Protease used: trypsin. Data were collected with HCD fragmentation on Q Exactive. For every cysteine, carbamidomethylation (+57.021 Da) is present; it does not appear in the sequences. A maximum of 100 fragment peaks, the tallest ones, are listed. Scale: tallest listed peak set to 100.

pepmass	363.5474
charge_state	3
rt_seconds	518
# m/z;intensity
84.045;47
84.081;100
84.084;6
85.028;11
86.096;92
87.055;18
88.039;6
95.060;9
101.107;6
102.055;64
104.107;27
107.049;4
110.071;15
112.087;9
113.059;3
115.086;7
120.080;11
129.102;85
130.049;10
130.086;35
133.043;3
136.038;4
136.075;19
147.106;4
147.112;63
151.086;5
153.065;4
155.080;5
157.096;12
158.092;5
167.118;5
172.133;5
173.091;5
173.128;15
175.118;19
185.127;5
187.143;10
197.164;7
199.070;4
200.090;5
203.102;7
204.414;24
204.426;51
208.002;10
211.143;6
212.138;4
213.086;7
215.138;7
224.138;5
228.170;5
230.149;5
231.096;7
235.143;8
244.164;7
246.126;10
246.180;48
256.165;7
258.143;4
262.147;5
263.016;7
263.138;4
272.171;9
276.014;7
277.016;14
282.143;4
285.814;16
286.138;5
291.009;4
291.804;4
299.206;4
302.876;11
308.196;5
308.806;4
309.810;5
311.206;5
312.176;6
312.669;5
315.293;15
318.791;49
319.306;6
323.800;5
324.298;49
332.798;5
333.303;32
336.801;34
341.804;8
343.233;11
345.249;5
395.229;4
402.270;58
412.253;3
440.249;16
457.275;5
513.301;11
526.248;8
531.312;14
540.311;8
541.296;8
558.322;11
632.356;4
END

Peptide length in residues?
10 residues.

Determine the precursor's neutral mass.
First m/z − 1.00728, then × 3: 1087.620 Da.

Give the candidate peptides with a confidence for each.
{"KTLNTEGVVK": "99%"}

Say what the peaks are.
y1+ 147.112 | y2+ 246.180 | y3+ 345.249 | y3++ 173.128 | y4+ 402.270 | y5+ 531.312 | y6+ 632.356 | b2+ 230.149 | b3+ 343.233 | b4+ 457.275 | b5+ 558.322 | y1-H2O+ 129.102 | y1-NH3+ 130.086 | y2-H2O+ 228.170 | y5-H2O+ 513.301 | b2-H2O+ 212.138 | b4-NH3+ 440.249 | b5-H2O+ 540.311 | b5-NH3+ 541.296 | a1+ 101.107 | int GVV 256.165 | int EGV 286.138 | Imm-E-H2O 84.045 | Imm-K-NH3 84.081 | Imm-L/I 86.096 | Imm-N 87.055 | Imm-E 102.055